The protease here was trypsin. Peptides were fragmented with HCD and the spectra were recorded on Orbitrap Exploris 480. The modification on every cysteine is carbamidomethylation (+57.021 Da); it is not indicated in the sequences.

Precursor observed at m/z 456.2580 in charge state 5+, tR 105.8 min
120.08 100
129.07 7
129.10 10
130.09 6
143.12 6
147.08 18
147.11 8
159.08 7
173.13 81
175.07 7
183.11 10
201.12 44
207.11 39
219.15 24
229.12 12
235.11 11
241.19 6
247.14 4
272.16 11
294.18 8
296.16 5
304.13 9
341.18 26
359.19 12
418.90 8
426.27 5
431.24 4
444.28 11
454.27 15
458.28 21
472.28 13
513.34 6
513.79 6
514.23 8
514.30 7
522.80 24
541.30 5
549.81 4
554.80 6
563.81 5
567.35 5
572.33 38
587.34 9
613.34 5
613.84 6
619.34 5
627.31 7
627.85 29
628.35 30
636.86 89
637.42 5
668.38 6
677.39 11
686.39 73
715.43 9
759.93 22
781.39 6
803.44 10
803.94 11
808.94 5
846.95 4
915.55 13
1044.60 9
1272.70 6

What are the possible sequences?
{"SLTGLLSSFVEVESIKRHFK": "very strong, 99%"}

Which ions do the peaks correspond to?
120.08 -> Imm-F, 129.10 -> y1-H2O, 130.09 -> y1-NH3, 147.08 -> internal SS-CO, 147.11 -> y1, 159.08 -> internal TG, 173.13 -> a2, 175.07 -> internal SS, 183.11 -> b2-H2O, 201.12 -> b2, 207.11 -> internal SF-CO, 219.15 -> internal FV-CO, 229.12 -> internal VE, 235.11 -> internal SF, 247.14 -> internal FV, 272.16 -> internal LTG, 294.18 -> y2, 341.18 -> b4-H2O, 359.19 -> b4, 431.24 -> y3, 444.28 -> a5, 454.27 -> b5-H2O, 458.28 -> y7 2+, 472.28 -> b5, 513.79 -> y8-H2O 2+, 514.30 -> y8-H2O 2+ isotope, 522.80 -> y8 2+, 567.35 -> b6-H2O, 572.33 -> y9 2+, 587.34 -> y4, 627.85 -> y10-H2O 2+, 628.35 -> y10-H2O 2+ isotope, 636.86 -> y10 2+, 677.39 -> y11-H2O 2+, 686.39 -> y11 2+, 715.43 -> y5, 759.93 -> y12 2+, 803.44 -> y13 2+, 803.94 -> y13 2+ isotope, 846.95 -> y14 2+, 915.55 -> y7, 1044.60 -> y8, 1272.70 -> y10

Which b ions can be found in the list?
b2, b4 and b5.

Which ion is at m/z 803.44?
That peak, m/z 803.44, is y13 2+: the last 13 residues (SFVEVESIKRHFK), charge 2+.